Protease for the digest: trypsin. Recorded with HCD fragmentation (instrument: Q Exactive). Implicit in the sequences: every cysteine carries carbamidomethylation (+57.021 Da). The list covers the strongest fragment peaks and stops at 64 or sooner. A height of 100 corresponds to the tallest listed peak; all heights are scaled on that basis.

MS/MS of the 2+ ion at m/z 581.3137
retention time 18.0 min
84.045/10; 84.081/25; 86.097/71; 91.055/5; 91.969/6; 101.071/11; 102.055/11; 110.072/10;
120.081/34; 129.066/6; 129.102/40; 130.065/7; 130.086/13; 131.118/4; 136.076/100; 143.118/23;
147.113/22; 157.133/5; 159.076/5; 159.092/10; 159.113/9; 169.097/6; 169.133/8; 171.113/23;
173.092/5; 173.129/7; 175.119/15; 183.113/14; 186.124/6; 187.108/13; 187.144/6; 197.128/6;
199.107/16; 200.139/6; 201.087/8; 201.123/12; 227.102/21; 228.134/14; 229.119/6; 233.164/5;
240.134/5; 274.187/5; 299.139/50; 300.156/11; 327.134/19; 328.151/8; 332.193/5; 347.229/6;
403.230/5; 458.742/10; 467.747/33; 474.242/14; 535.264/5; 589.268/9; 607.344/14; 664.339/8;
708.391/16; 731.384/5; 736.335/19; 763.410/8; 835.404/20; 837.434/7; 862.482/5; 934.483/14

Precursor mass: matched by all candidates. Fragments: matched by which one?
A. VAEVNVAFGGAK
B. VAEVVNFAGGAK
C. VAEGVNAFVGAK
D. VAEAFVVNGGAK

Answer B: VAEVVNFAGGAK. Matched b and y ion counts: 6 for A, 8 for B, 5 for C and 5 for D.

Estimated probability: 90%
Interpreted peaks: y1 at 147.113 | y4 at 332.193 | y5 at 403.230 | y7 at 664.339 | y8 at 763.410 | y9 at 862.482 | b2 at 171.113 | b3 at 300.156 | y1-H2O at 129.102 | y1-NH3 at 130.086 | y2-H2O at 200.139 | y2-NH3 at 201.123 | a2 at 143.118 | Imm-E-H2O at 84.045 | Imm-K-NH3 at 84.081 | Imm-E at 102.055 | Imm-F at 120.081